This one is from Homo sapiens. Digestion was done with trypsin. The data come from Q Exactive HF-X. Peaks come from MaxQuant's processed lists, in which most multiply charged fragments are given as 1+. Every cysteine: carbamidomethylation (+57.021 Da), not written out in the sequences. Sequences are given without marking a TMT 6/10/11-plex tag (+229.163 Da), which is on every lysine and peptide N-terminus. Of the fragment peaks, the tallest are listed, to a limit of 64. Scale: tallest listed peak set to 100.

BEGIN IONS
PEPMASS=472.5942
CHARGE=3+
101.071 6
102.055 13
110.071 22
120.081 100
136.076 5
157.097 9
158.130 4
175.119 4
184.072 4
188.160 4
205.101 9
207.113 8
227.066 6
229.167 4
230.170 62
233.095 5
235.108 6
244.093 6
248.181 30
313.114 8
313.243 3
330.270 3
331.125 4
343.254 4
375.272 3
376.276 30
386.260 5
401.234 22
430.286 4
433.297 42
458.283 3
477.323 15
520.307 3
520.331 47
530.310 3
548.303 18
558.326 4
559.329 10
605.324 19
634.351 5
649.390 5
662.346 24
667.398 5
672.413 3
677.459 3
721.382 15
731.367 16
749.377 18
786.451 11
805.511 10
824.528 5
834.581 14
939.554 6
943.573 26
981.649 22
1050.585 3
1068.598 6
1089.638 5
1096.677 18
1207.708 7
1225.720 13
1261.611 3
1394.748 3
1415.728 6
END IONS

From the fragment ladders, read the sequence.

Since the precursor at m/z 472.5942 has charge 3+, its neutral mass is 1414.761 Da.

y fragments, read from the C-terminus, starting with one water and one proton (19.018):
y1 376.276: +357.258 = K(+229.16)
y2 433.297: +57.021 = G
y3 520.331: +87.034 = S
y4 667.398: +147.067 = F
End of the y ladder to MH+: 748.37 = unidentified residues

b ions, from the N-terminus, starting at a proton (1.007):
b ion 401.234: +400.227 = a mass that would fit G + N, after taking off the terminal +229.16
b ion 548.303: +147.069 = F
b ion 605.324: +57.021 = G
b ion 662.346: +57.022 = G
b ion 749.377: +87.031 = S

These singly charged ions give only part of the sequence: [gap 400.227]FGGSFSGK.

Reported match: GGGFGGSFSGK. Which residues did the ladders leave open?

400.227: (tmt)-GGG, 400.227 by calculation
Total: 1414.761 Da calculated, 1414.761 Da from the precursor.

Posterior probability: 99%
Ions assigned: 120.081 Imm-F, 207.113 internal SF-CO, 230.170 cleaved tag, 235.108 internal SF, 376.276 y1, 401.234 b3, 433.297 y2, 520.307 a4, 520.331 y3, 548.303 b4, 605.324 b5, 634.351 a6, 649.390 y4-H2O, 662.346 b6, 667.398 y4, 721.382 a7, 731.367 b7-H2O, 749.377 b7